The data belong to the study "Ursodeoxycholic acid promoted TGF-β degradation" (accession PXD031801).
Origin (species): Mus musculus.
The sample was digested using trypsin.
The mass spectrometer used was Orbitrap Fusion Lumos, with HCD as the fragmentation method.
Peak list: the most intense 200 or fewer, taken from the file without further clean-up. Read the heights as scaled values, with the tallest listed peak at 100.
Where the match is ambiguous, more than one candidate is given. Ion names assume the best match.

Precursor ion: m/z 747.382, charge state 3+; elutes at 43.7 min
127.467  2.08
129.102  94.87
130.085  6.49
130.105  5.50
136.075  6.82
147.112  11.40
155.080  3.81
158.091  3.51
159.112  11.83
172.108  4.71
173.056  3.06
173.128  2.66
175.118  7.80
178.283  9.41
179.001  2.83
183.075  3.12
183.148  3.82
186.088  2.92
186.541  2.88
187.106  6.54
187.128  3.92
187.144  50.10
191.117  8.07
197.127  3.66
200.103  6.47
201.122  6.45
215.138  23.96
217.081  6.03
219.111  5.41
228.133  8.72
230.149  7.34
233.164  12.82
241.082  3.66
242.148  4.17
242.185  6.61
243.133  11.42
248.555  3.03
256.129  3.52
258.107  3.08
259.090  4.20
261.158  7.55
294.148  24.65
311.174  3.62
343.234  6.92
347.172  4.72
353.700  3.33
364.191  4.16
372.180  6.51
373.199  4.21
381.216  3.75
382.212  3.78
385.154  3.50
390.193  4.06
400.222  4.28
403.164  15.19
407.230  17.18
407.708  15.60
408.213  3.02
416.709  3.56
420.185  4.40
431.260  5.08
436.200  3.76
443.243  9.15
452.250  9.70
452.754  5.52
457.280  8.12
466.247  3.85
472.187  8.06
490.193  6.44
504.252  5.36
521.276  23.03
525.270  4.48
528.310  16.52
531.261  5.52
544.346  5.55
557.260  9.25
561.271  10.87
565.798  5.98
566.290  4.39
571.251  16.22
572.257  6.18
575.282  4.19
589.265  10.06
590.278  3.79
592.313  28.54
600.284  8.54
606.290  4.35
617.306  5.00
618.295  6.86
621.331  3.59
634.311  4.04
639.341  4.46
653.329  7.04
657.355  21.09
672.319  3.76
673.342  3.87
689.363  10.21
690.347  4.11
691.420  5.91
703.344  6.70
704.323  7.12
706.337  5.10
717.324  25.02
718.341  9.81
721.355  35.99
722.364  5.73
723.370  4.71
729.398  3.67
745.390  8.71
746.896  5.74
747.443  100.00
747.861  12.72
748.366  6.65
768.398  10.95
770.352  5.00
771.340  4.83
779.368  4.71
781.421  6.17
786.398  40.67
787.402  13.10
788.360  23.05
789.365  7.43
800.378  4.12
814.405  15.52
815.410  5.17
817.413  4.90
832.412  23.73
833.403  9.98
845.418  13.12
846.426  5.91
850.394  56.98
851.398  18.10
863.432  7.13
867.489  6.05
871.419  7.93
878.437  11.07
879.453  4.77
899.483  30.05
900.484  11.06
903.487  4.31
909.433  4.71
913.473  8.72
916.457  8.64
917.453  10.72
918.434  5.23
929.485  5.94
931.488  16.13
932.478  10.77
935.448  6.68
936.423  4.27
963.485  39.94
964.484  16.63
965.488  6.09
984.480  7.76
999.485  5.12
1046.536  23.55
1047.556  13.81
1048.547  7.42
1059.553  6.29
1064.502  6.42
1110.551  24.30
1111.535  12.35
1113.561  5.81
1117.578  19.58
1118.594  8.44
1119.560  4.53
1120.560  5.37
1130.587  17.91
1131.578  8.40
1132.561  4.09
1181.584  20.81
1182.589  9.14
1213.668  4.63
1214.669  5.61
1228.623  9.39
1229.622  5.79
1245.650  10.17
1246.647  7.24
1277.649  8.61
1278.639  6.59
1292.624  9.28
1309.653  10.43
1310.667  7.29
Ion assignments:
y1	147.11
y2	294.15
y3	407.23
y4	521.28
y5	592.31
y6	721.36
y7	850.39
y8	963.49
y9	1110.55
y10	1181.58
y11	1309.65
b2	215.14
b3	343.23
b7	745.39
b7++	373.20
b8	832.41
b8++	416.71
b9	931.49
b9++	466.25
b10	1059.55
b11	1130.59
b11++	565.80
b12	1277.65
b12++	639.34
b17++	917.45
y1-H2O	129.10
y1-NH3	130.09
y2-CH4SO	230.15
y4-CH4SO	457.28
y4-NH3	504.25
y5-CH4SO	528.31
y5-NH3	575.28
y6-CH4SO	657.36
y6-H2O	703.34
y6-NH3	704.32
y7-CH4SO	786.40
y8-CH4SO	899.48
y11-CH4SO	1245.65
y11-NH3	1292.62
b2-H2O	197.13
b7-H2O++	364.19
b8-H2O	814.41
b8-H2O++	407.71
b9-CH4SO	867.49
b9-H2O	913.47
b11-NH3	1113.56
a2	187.14
int PG	155.08
int AN-CO	158.09
int SV-CO	159.11
int QA-CO	172.11
int AN	186.09
int SV	187.11
int AF-CO	191.12
int QA	200.10
int AF	219.11
int VQ	228.13
int FL-CO	233.16
int LK	242.19
int LE	243.13
int PGT	256.13
int FL	261.16
int QAF	347.17
int PGTM[Oxidation]	403.16
int PGTM[Oxidation]S	490.19
int PGTM[Oxidation]SV	589.27
y1-H2O isotope	130.11
b8-H2O++ isotope	408.21
y6 isotope	722.36
y6 2nd isotope	723.37
y7-CH4SO isotope	787.40
b8-H2O isotope	815.41
y7 isotope	851.40
y8-CH4SO isotope	900.48
y8 isotope	964.48
y8 2nd isotope	965.49
y10 isotope	1182.59
y11-CH4SO isotope	1246.65
y11 isotope	1310.67
Best candidate: TLKPGTM[Oxidation]SVQAFLEEANLM[Oxidation]K (99%)
Mods: oxidation on M7 and oxidation on M19
Cleavages seen: 15 of 19
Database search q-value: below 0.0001
Observed mass: 2239.124 Da